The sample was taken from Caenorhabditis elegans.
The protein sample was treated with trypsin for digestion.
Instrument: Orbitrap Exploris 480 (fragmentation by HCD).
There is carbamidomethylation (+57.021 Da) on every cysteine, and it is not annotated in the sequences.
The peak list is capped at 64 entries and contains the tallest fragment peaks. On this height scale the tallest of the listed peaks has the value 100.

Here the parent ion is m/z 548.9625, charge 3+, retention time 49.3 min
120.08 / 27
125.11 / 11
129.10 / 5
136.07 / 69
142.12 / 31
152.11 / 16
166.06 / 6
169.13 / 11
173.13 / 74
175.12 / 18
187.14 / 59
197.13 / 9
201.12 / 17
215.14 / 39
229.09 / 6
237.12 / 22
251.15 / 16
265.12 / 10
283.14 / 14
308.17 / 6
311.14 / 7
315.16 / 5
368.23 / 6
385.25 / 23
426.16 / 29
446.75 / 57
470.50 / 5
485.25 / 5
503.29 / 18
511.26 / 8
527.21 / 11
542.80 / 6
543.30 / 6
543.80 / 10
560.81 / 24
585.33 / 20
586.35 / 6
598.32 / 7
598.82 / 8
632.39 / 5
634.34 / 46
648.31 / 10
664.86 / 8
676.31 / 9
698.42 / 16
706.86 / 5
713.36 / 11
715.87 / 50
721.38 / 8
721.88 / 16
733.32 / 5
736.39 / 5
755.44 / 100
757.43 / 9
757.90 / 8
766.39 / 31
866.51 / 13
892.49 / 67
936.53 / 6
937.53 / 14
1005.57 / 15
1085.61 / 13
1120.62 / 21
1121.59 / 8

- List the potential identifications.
  LTYFDIHGLAEPIR
ID confidence: confident
Alternative assignments: none

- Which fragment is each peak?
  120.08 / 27 [immonium F]
125.11 / 11 [none]
129.10 / 5 [none]
136.07 / 69 [immonium Y]
142.12 / 31 [none]
152.11 / 16 [none]
166.06 / 6 [none]
169.13 / 11 [none]
173.13 / 74 [none]
175.12 / 18 [y1]
187.14 / 59 [a2]
197.13 / 9 [b2-H2O]
201.12 / 17 [none]
215.14 / 39 [b2]
229.09 / 6 [none]
237.12 / 22 [internal TY-CO]
251.15 / 16 [internal IH]
265.12 / 10 [internal TY]
283.14 / 14 [internal YF-CO]
308.17 / 6 [internal IHG]
311.14 / 7 [internal YF]
315.16 / 5 [none]
368.23 / 6 [y3-NH3]
385.25 / 23 [y3]
426.16 / 29 [internal YFD]
446.75 / 57 [y8++]
470.50 / 5 [none]
485.25 / 5 [none]
503.29 / 18 [y9++]
511.26 / 8 [none]
527.21 / 11 [internal TYFD]
542.80 / 6 [none]
543.30 / 6 [none]
543.80 / 10 [none]
560.81 / 24 [y10++]
585.33 / 20 [y5]
586.35 / 6 [none]
598.32 / 7 [none]
598.82 / 8 [none]
632.39 / 5 [none]
634.34 / 46 [y11++]
648.31 / 10 [none]
664.86 / 8 [none]
676.31 / 9 [none]
698.42 / 16 [y6]
706.86 / 5 [y12-H2O++]
713.36 / 11 [none]
715.87 / 50 [y12++]
721.38 / 8 [none]
721.88 / 16 [none]
733.32 / 5 [none]
736.39 / 5 [none]
755.44 / 100 [y7]
757.43 / 9 [none]
757.90 / 8 [y13-NH3++]
766.39 / 31 [y13++]
866.51 / 13 [none]
892.49 / 67 [y8]
936.53 / 6 [none]
937.53 / 14 [none]
1005.57 / 15 [y9]
1085.61 / 13 [none]
1120.62 / 21 [y10]
1121.59 / 8 [none]

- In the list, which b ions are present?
  b2.